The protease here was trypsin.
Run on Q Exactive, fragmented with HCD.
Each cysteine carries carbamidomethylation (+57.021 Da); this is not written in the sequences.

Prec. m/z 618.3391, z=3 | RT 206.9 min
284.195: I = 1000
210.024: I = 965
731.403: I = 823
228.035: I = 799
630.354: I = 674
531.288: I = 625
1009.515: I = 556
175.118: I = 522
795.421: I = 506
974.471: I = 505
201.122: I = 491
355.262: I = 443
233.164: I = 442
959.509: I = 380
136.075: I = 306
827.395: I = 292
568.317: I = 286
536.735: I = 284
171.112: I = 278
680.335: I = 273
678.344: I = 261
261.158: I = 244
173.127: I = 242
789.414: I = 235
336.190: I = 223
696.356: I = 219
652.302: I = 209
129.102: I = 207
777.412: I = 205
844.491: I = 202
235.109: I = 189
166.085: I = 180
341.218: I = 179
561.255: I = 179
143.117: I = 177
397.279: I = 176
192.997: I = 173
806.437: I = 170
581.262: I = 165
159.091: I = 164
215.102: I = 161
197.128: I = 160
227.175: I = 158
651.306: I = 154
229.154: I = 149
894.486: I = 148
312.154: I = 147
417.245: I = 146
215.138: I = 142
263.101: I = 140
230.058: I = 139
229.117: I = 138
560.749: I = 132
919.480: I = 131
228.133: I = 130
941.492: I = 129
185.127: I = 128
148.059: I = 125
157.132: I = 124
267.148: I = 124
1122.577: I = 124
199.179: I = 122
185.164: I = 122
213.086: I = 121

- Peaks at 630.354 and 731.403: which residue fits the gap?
  Between the peaks lies a gap of 101.049, matching threonine (T), for which the residue mass is 101.048.

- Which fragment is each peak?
    175.12 y1
  417.25 y3
  531.29 y4
  630.35 y5
  731.40 y6
  844.49 y7
  959.51 y8
  197.13 b2
  696.36 b7
  795.42 b8
  894.49 b9
  1009.52 b10
  941.49 y8-H2O
  678.34 b7-H2O
  777.41 b8-H2O
  312.15 int. PN(deam)V

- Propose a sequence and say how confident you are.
  VPTPN(deam)VSVVDLTVNLER 90%

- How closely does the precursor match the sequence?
  Calc. m/z 618.3387, error +0.7 ppm.